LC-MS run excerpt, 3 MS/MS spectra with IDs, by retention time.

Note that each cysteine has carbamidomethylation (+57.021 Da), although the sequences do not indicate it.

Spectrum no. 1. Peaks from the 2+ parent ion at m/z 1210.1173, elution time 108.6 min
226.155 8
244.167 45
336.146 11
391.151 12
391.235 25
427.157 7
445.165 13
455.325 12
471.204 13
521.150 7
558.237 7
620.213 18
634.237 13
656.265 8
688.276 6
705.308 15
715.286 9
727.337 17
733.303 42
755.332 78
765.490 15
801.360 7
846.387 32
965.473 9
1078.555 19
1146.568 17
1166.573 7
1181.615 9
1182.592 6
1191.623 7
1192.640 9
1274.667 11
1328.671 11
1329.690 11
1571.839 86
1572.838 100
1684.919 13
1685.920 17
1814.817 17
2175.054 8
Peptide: LGGDCMVIPSIKPEEEGTIFPK at M+2 (prob. 90%)
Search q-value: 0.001; Source protein: Thioredoxin domain-containing protein (NEMVEDRAFT_v1g234225, A7RMT9); Order not fixed by the main ion series: L1-M6, P9-I11, P13-I19, P21-K22
Assignments:
* 226.155 = y(2)-18
* 244.167 = y(2)
* 391.151 = internal CMV
* 391.235 = y(3)
* 634.237 = b(6)
* 705.308 = a(7)
* 715.286 = b(7)-18
* 733.303 = b(7)
* 846.387 = b(8)
* 1146.568 = y(10)
* 1274.667 = y(11)
* 1571.839 = y(14)
* 1572.838 = y(14)+i
* 1684.919 = y(15)
* 1685.920 = y(15)+i

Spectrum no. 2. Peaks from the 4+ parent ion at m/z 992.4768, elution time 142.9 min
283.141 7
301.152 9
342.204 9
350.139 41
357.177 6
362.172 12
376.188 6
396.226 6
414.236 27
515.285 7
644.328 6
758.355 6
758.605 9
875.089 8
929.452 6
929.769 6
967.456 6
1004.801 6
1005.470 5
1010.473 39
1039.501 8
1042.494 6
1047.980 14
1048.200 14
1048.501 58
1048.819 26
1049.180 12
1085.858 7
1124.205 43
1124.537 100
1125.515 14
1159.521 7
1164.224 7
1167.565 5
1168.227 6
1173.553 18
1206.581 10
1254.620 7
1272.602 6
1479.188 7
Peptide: GDKITEEEADAILAGHEDTVKGEVDYNELIDFVMAE at M+1 (prob. 85%)
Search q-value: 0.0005; Source protein: EF-hand domain-containing protein (NEMVEDRAFT_v1g160634, A7RMQ2); Order not fixed by the main ion series: G1-K3, E7-A11, L13-V24, F32-V33, M34-E36
Assignments:
* 283.141 = b(3)-18
* 301.152 = b(3)
* 342.204 = internal LID
* 350.139 = y(3)
* 357.177 = internal NEL
* 362.172 = internal DFV
* 376.188 = internal IDF
* 396.226 = b(4)-18
* 414.236 = b(4)
* 515.285 = b(5)
* 644.328 = b(6)
* 875.089 = b(25)(3+)
* 929.452 = b(26)(3+)
* 967.456 = b(27)(3+)
* 1010.473 = b(28)(3+)
* 1048.501 = y(9)-18
* 1085.858 = b(30)(3+)
* 1124.205 = b(31)(3+)
* 1124.537 = b(31)(3+)+i
* 1159.521 = b(11)
* 1254.620 = b(24)(2+)
* 1272.602 = b(12)

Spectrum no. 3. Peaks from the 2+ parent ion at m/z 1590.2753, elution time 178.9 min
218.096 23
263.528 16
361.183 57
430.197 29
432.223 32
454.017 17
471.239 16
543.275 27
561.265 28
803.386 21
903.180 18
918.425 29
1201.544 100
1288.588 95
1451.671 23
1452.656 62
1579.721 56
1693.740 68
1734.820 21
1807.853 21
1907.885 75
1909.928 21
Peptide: DSVGAIIDSLAEVTLNGAYSPWDLEEAGER at M+2 (prob. 90%)
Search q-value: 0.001; Source protein: Uncharacterized protein (NEMVEDRAFT_v1g243534, A7S8C3); Order not fixed by the main ion series: D1-A5, I7-V13, T14-L15, G17-A18, P21-W22, L24-E25, G28-R30
Assignments:
* 361.183 = y(3)
* 430.197 = b(5)
* 432.223 = y(4)
* 543.275 = b(6)
* 561.265 = y(5)
* 803.386 = y(7)
* 918.425 = y(8)
* 1201.544 = y(10)
* 1288.588 = y(11)
* 1451.671 = y(12)
* 1579.721 = y(14)
* 1693.740 = y(15)
* 1907.885 = y(17)

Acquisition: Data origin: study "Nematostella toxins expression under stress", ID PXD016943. Material from Nematostella vectensis was analysed. Conditions of this sample: material: whole polyps (3 females pooled); strain: North Carolina population; treatment: control (20 °C, normal conditions). The digest was prepared with trypsin. Fragment spectra were generated by HCD and measured on Q Exactive.